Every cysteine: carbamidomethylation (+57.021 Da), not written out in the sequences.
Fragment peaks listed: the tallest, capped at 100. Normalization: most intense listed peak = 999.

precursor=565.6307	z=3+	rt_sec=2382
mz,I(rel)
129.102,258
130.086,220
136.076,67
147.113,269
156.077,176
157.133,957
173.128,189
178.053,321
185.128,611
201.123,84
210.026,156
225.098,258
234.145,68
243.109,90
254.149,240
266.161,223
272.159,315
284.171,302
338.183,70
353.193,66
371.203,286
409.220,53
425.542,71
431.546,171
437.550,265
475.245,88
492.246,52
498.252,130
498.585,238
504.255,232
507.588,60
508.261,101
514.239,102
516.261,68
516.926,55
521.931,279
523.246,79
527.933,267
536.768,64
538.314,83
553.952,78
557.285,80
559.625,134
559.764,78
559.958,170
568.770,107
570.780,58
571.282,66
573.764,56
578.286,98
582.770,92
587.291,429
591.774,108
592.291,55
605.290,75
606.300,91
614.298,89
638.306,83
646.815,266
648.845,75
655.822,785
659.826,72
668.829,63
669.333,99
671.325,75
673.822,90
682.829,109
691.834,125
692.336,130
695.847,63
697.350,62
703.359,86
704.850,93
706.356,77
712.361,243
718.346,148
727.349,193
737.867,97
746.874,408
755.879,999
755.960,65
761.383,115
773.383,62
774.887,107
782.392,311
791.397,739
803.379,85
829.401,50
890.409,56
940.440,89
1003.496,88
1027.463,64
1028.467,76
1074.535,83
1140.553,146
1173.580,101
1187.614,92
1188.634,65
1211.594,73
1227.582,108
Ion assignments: 147.113 (y(1) +K), 284.171 (y(2) +H), 371.203 (y(3) +S), 508.261 (y(4) +H), 671.325 (y(5) +Y), 829.401 (y(7) +SA), 536.768 (y(9)++ +SR), 1173.580 (y(10) +T), 587.291 (y(10)++), 655.822 (y(11)++ +H), 712.361 (y(12)++ +L), 475.245 (y(12)+++), 755.879 (y(13)++ +S), 504.255 (y(13)+++), 791.397 (y(14)++ +A), 527.933 (y(14)+++), 185.128 (b(2) +LA), 272.159 (b(3) +S), 1187.614 (b(11)), 706.356 (b(13)++ +HS), 774.887 (b(14)++ +H), 129.102 (y(1)-H2O), 130.086 (y(1)-NH3), 266.161 (y(2)-H2O), 353.193 (y(3)-H2O), 578.286 (y(10)-H2O++), 646.815 (y(11)-H2O++), 703.359 (y(12)-H2O++), 746.874 (y(13)-H2O++), 782.392 (y(14)-H2O++), 254.149 (b(3)-H2O), 697.350 (b(13)-H2O++), 157.133 (a(2)), 559.625 (p-H2O+++), 559.958 (p-NH3+++), 173.128 (int. SL-CO), 201.123 (int. SL), 225.098 (int. HS), 338.183 (int. SLH), 409.220 (int. ASLH), 136.076 (imm(Y))
Peptide: LASLHTSRSAYHSHK, probability 0.99
Calculated monoisotopic mass: 1693.8649 Da | Cleavages seen: 12 of 14 | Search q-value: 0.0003 | Cleavage: one end was not made by the enzyme | Stretches of unproven order: S7-R8, S9-A10

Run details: The protease here was trypsin. Instrument and fragmentation method: Orbitrap Exploris 480, HCD.